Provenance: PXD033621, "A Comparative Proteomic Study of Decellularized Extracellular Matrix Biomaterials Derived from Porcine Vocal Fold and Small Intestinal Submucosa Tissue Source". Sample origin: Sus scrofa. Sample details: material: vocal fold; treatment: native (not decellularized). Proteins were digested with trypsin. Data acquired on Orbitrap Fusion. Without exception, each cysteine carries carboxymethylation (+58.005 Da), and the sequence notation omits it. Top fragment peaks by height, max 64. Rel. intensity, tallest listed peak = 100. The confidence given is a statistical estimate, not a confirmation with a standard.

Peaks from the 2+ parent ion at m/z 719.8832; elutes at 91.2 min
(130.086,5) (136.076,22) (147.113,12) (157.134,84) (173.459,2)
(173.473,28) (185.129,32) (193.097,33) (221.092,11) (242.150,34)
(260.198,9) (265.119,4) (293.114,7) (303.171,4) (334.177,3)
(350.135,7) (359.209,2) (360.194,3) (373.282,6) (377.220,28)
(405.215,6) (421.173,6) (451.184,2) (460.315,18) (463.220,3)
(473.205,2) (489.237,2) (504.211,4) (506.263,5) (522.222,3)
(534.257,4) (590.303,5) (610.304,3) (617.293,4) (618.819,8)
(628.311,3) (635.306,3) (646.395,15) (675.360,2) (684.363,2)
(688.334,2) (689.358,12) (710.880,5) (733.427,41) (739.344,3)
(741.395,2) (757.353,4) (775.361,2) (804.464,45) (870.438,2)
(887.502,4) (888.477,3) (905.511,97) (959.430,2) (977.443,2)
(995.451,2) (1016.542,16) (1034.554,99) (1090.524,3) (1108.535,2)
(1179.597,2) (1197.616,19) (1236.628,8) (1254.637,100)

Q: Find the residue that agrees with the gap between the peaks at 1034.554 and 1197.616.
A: The gap is 163.062, which matches tyrosine (Y), residue mass 163.063.

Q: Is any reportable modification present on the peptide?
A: No reportable modification.

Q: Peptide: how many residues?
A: 13 residues in total.

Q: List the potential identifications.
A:
#1 ALGYETASWSLIK (99%)

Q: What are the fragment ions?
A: 1254.637 y11, 1034.554 y9, 905.511 y8, 157.134 a2, 804.464 y7, 733.427 y6, 242.150 b3, 193.097 int GY-28, 185.129 b2, 377.220 a4, 136.076 immonium Y, 1197.616 y10, 460.315 y4, 1016.542 y9-18, 646.395 y5, 147.113 y1, 221.092 int GY, 260.198 y2, 1236.628 y11-18, 618.819 y11-18(2+), 350.135 int GYE, 293.114 int YE, 405.215 b4, 373.282 y3, 590.303 y10-18(2+), 710.880 p-18(2+), 506.263 a5, 130.086 y1-17, 534.257 b5, 887.502 y8-18, 617.293 b6-18, 265.119 int YE-28, 334.177 int LGY, 463.220 int LGYE, 635.306 b6, 888.477 y8-17, 775.361 b8-18, 684.363 y12(2+), 688.334 b7-18, 451.184 int GYET, 1179.597 y10-18, 675.360 y12-18(2+)

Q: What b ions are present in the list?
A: b2, b3, b4, b5 and b6.

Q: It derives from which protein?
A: BPI fold containing family B member 1 (BPIFB1, A0A4X1T1S8), residues 448 to 460.

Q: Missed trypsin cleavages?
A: Count: 0.